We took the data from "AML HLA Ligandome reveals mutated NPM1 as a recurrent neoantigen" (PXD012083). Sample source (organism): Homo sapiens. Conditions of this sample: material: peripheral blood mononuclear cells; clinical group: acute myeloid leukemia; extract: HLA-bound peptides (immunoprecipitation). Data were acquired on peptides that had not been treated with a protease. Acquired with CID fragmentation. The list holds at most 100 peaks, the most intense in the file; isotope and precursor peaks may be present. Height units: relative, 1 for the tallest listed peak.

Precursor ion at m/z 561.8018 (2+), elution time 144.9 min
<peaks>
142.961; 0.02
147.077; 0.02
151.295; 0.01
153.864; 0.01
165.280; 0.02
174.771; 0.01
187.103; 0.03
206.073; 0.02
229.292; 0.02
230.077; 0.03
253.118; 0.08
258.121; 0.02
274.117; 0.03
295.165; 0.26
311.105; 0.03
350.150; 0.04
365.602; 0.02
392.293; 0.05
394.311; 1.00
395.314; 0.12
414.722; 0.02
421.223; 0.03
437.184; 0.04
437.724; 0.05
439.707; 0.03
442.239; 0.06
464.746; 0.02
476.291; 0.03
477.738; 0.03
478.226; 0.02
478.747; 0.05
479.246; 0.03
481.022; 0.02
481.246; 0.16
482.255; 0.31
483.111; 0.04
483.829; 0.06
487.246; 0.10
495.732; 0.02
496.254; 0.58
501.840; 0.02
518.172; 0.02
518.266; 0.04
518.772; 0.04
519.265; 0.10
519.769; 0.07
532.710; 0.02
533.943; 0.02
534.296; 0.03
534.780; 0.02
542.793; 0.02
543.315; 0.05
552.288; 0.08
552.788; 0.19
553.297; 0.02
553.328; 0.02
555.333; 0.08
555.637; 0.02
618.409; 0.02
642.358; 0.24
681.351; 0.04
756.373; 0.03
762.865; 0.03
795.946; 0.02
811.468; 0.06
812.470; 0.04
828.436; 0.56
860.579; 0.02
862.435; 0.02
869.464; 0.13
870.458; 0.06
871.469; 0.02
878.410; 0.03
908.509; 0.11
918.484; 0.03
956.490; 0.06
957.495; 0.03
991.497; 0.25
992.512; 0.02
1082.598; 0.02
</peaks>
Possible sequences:
1. DVARISWYL	very high, 99%
Modified residues: none
Calculated monoisotopic mass: 1121.5869 Da
Cleavages seen: 6 of 8
From protein: Delta(3,5)-Delta(2,4)-dienoyl-CoA isomerase, mitochondrial (ECH1, Q13011)
Residues: 134-142
Neutral mass: 1121.589 Da
Residues the ladder does not order: D1-V2, A3-R4
Matched peaks: 274.12 -> int SW | 295.17 -> y(2) | 350.15 -> int WY | 414.72 -> b(7) 2+ | 437.18 -> int SWY | 442.24 -> b(4) | 481.25 -> y(3) | 487.25 -> b(8)-H2O 2+ | 496.25 -> b(8) 2+ | 552.79 -> p-H2O 2+ | 555.33 -> b(5) | 642.36 -> b(6) | 681.35 -> y(5) | 828.44 -> b(7) | 908.51 -> y(7) | 991.50 -> b(8)